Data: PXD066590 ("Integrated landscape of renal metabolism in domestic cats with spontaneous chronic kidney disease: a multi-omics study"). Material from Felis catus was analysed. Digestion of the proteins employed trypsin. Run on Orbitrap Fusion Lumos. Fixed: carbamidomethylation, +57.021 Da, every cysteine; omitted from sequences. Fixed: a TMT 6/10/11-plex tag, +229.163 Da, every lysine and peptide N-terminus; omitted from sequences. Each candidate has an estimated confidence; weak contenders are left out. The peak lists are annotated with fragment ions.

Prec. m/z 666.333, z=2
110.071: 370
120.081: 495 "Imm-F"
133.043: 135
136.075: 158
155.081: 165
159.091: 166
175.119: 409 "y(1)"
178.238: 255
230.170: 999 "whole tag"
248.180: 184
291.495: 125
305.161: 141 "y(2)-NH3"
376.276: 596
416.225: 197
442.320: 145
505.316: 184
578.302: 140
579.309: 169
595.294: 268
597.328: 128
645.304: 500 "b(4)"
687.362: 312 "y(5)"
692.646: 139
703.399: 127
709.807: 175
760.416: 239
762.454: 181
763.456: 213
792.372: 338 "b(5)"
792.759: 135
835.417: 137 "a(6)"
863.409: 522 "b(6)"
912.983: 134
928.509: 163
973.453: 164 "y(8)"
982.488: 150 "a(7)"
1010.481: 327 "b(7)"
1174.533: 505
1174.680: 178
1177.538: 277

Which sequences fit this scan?
ENGDFAFFR
Chance of being right: 0.99

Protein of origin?
Histidine-rich glycoprotein (HRG, A0ABI7ZG80), residues 184 to 192.

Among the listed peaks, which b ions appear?
b4, b5, b6 and b7.

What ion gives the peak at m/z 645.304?
Ion b(4) is the peak at m/z 645.304: the first 4 residues (ENGD), charge 1+.